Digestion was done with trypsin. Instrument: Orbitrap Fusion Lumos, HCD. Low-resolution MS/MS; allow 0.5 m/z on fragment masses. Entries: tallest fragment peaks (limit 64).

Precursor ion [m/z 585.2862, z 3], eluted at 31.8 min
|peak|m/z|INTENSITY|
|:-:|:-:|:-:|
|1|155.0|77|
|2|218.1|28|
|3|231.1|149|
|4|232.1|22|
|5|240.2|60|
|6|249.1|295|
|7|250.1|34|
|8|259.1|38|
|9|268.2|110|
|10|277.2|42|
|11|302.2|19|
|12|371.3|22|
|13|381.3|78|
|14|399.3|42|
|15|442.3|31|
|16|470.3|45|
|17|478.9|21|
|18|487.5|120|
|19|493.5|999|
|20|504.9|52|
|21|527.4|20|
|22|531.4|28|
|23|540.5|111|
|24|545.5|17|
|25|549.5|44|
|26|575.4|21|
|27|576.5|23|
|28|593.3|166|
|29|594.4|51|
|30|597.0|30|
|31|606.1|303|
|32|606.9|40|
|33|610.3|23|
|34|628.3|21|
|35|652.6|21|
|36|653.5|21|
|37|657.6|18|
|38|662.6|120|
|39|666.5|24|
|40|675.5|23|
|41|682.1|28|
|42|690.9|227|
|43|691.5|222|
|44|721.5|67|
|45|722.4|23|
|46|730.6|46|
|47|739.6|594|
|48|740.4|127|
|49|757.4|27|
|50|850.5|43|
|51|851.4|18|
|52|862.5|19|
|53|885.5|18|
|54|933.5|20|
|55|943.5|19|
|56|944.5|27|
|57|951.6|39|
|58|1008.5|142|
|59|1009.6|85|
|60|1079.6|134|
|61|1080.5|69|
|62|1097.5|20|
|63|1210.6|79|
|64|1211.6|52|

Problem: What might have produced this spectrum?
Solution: EFPGIMAGTEKPDYAK
Estimated probability: 0.99
Close rivals: none

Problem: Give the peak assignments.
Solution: 493.5: y14^3+; 739.6: y14^2+; 606.1: y11^2+; 249.1: a2; 690.9: y13^2+; 593.3: y5; 1008.5: y9; 1079.6: y10; 487.5: y14-H2O^3+; 662.6: y12^2+; 540.5: y10^2+; 1009.6: y9 13C; 1210.6: y11; 381.3: y3; 1080.5: y10 13C; 721.5: y6; 504.9: y9^2+; 1211.6: y11 13C; 594.4: y5 13C; 850.5: y7; 277.2: b2; 951.6: y8; 259.1: b2-H2O; 218.1: y2; 675.5: b6; 722.4: y6 13C; 575.4: y5-H2O; 851.4: y7 13C